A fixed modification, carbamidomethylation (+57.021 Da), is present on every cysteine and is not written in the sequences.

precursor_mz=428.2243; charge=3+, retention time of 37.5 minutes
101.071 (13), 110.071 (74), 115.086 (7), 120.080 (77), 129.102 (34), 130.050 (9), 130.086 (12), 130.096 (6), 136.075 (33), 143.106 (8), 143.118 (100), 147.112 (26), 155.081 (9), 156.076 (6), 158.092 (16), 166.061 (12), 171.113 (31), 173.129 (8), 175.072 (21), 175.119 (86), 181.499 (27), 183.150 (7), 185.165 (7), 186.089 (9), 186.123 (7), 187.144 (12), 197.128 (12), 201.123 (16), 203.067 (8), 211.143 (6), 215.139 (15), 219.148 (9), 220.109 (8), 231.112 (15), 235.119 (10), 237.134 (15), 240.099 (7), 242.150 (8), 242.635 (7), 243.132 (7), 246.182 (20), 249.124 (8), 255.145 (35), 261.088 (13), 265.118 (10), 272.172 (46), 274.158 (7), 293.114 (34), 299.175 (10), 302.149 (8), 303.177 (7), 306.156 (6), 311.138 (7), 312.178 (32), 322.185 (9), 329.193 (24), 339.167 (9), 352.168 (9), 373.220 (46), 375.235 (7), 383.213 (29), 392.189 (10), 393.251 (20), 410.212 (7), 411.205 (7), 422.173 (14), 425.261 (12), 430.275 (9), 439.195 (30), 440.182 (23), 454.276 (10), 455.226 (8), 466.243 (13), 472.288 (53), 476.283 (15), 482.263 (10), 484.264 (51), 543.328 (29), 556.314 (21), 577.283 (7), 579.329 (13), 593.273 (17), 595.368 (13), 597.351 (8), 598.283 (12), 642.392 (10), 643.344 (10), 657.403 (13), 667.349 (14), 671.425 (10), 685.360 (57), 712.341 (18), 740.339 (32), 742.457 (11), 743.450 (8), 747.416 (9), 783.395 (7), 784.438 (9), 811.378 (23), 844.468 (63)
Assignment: DSVHPGFAVTPR [99%]
Precursor mass error: +3.5 ppm; Intensity explained: 38%; Bond coverage: 9 of 11; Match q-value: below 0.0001; Source protein: Uncharacterized protein (TGME49_225870, S8G5V4); Position in protein: 671-682; Species: Toxoplasma gondii; Measured neutral mass: 1281.651 Da; Stretches of unproven order: D1-S2, V3-H4
Fragment matches: imm H = 110.071, imm F = 120.080, y1-17 = 158.092, a2 = 175.072, y1 = 175.119, b2 = 203.067, y2-17 = 255.145, y2 = 272.172, internal PGF = 302.149, y3 = 373.220, b4 = 439.195, y4-18 = 454.276, y4 = 472.288, y9-18^2 = 482.263, y5 = 543.328, b6 = 593.273, a7 = 712.341, b7 = 740.339, y7 = 747.416, b8 = 811.378, y8 = 844.468

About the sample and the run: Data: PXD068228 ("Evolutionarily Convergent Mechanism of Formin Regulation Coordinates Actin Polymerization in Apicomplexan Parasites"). organism=Toxoplasma gondii ME49. Conditions of this sample: strain: ME49; extract: in-gel tryptic digest. Protein digestion was performed with trypsin. Acquisition instrument: Orbitrap Eclipse.